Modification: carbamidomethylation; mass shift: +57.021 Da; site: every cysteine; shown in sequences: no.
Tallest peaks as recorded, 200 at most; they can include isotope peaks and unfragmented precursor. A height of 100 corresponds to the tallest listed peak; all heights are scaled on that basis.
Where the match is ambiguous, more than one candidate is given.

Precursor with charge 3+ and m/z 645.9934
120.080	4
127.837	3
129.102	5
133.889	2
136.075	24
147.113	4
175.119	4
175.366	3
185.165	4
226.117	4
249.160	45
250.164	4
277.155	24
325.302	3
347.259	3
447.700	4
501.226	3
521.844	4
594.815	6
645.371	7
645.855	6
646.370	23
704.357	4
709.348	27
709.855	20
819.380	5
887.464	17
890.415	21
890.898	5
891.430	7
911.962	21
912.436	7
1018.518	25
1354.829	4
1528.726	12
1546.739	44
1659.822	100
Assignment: IYLEGGDGIKADN[Deamidated]ETALR
Certainty: 90%
Theoretical neutral mass: 1934.9585 Da
Bond coverage: 9 of 17
Source protein: Protein sel-1 homolog 1 isoform X1 (LOC113504919, A0A7E5WR41)
Protein positions: 392-409
Order not fixed by the main ion series: I1-Y2, G5-D7, G8-I9, N13-L17
Explained peaks: 175.119 y1, 704.357 y6, 819.380 y7, 890.415 y8, 1018.518 y9, 594.815 y11(2+), 709.348 y14(2+), 1546.739 y15, 1659.822 y16, 277.155 b2, 1528.726 y15-H2O, 249.160 a2, 136.075 imm. Y, 250.164 a2 13C, 709.855 y14(2+) 13C

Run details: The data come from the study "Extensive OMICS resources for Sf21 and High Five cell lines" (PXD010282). The study covers Spodoptera frugiperda and Trichoplusia ni. The proteins had been digested by trypsin. Peaks come from MaxQuant's processed lists, in which most multiply charged fragments are given as 1+.